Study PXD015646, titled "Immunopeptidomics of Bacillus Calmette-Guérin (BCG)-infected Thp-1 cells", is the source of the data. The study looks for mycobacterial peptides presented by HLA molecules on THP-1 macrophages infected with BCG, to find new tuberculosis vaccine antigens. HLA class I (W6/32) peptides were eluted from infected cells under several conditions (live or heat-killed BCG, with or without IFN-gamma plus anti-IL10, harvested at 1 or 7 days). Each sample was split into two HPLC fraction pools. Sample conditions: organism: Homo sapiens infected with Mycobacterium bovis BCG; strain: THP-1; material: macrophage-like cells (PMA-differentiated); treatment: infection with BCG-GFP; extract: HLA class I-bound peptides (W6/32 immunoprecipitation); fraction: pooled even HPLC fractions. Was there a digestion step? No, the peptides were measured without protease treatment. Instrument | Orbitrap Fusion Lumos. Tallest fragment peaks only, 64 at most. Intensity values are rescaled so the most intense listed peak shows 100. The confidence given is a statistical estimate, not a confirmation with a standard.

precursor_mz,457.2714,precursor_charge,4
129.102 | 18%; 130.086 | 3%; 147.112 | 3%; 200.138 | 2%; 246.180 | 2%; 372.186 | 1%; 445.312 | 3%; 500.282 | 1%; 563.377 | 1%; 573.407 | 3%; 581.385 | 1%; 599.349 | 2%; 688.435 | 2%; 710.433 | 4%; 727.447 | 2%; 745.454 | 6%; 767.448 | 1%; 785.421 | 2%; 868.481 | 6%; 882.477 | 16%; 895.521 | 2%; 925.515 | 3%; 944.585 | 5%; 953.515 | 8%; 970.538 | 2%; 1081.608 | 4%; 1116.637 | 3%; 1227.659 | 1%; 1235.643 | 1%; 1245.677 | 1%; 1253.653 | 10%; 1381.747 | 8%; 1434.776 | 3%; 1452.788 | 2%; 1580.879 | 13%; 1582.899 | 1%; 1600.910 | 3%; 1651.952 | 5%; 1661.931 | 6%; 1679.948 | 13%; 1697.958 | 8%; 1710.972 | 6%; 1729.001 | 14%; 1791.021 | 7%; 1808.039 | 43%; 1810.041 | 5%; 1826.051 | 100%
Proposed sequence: PKRKAEGDAKGDKAKVK
Certainty: 99%
Elemental formula: C78H140N26O24
Share of listed intensity explained: 76%
Backbone bonds with an ion: 14 of 16
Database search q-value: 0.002
Ions assigned: 129.102 = y_1-H2O; 130.086 = y_1-NH3; 147.112 = y_1; 200.138 = internal KA; 246.180 = y_2; 372.186 = internal GDAK; 445.312 = y_4; 563.377 = b_5-H2O; 573.407 = y_5; 581.385 = b_5; 688.435 = y_6; 710.433 = b_6; 727.447 = y_7-H2O; 745.454 = y_7; 767.448 = b_7; 882.477 = b_8; 925.515 = a_9; 944.585 = y_9; 953.515 = b_9; 1081.608 = b_10; 1116.637 = y_11; 1227.659 = y_12-H2O; 1235.643 = b_12-H2O; 1245.677 = y_12; 1253.653 = b_12; 1381.747 = b_13; 1434.776 = b_14-H2O; 1452.788 = b_14; 1580.879 = b_15; 1582.899 = y_15-H2O; 1600.910 = y_15; 1651.952 = a_16; 1661.931 = b_16-H2O; 1679.948 = b_16; 1729.001 = y_16; 1826.051 = parent